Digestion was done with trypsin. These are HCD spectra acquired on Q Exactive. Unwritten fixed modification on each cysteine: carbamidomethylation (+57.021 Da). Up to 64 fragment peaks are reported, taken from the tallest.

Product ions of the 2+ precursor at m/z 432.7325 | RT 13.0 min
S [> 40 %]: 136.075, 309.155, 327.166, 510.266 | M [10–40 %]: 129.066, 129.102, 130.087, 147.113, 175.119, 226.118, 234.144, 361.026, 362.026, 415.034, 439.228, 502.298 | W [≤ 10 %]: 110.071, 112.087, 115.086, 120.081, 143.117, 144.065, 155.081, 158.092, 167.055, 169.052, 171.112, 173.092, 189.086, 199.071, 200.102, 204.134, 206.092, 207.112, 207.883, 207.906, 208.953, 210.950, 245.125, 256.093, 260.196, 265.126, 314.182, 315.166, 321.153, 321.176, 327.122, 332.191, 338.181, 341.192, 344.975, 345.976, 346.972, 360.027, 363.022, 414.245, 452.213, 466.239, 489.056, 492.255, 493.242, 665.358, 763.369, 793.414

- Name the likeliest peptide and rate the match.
  AGAYGIQGK
P(correct): 99%

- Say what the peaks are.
  b2 = 129.066; y1-H2O = 129.102; y1-NH3 = 130.087; Y immonium = 136.075; y1 = 147.113; b3 = 200.102; y2 = 204.134; y3-H2O = 314.182; y3-NH3 = 315.166; y3 = 332.191; y5 = 502.298; y6 = 665.358; y8 = 793.414

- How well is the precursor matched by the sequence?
  Theoretical m/z 432.7323; mass error +0.4 ppm.

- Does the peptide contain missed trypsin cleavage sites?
  Count: 0.